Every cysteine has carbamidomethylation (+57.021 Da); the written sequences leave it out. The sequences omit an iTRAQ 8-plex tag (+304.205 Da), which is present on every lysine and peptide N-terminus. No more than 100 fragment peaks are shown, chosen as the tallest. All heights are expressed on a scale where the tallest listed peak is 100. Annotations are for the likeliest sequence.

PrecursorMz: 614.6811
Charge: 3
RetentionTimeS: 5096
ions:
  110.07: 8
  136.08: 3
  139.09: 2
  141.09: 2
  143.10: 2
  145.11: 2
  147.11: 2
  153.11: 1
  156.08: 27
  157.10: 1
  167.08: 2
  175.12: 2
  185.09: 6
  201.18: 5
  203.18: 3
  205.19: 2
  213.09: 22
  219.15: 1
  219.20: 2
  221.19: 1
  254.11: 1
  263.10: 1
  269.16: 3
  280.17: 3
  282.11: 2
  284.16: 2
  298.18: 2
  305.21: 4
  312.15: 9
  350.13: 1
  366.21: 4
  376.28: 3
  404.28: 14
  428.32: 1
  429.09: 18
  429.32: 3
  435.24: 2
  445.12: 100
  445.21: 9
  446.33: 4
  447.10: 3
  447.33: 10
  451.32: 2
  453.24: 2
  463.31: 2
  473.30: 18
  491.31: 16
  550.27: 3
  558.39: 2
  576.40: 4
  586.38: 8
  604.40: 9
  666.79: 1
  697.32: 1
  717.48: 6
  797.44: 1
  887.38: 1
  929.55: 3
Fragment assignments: [(110.07, "immonium H"), (156.08, "y1"), (269.16, "y2"), (280.17, "SPL-H2O internal"), (298.18, "SPL internal"), (305.21, "intact tag"), (312.15, "PDV internal"), (350.13, "FDS internal"), (366.21, "y3"), (376.28, "a1"), (404.28, "b1"), (435.24, "y4-H2O"), (453.24, "y4"), (463.31, "a2"), (473.30, "b2-H2O"), (491.31, "b2"), (550.27, "y5-H2O"), (576.40, "a3"), (586.38, "b3-H2O"), (604.40, "b3"), (717.48, "b4"), (929.55, "b6")]
Possible peptides:
#1 VSILPDVVFDSPLH - 99%
PTMs: only the fixed ones
Error: -1.5 ppm
Cleavages seen: 9 of 13
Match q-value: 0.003
Measured neutral mass: 1841.021 Da
Residues whose order the peaks leave open: P5-D6, V7-D10

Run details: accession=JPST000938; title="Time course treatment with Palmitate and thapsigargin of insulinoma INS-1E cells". Sample species: Rattus rattus. Experimental condition: material: INS-1E insulinoma cells; strain: INS-1E. Enzyme used for proteolysis: trypsin. The mass spectrometer used was LTQ Orbitrap Velos, with HCD as the fragmentation method.